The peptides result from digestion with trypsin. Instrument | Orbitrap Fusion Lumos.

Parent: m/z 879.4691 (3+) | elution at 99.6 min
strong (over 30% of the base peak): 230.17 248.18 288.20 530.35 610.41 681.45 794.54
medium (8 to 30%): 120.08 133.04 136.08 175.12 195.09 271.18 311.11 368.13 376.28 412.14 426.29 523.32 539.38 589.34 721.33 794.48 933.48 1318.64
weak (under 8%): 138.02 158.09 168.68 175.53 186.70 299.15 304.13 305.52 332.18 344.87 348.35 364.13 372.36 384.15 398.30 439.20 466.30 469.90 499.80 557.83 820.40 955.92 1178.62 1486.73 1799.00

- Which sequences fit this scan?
  (+229.16)-PVIAAIHGGC(+57.02)IGGGVDLVSAC(+57.02)DIR 99%

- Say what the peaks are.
  133.04  immonium C(cam)
158.09  y1-NH3
175.12  y1
195.09  internal HG
230.17  intact tag
271.18  y2-NH3
288.20  y2
398.30  a2
412.14  internal HGGC(+57.02)
426.29  b2
466.30  b7^2
523.32  b9^2
539.38  b3
610.41  b4
681.45  b5
721.33  y6
794.54  b6
820.40  y7
933.48  y8
1318.64  y13

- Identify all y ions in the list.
  y1, y2, y6, y7, y8 and y13.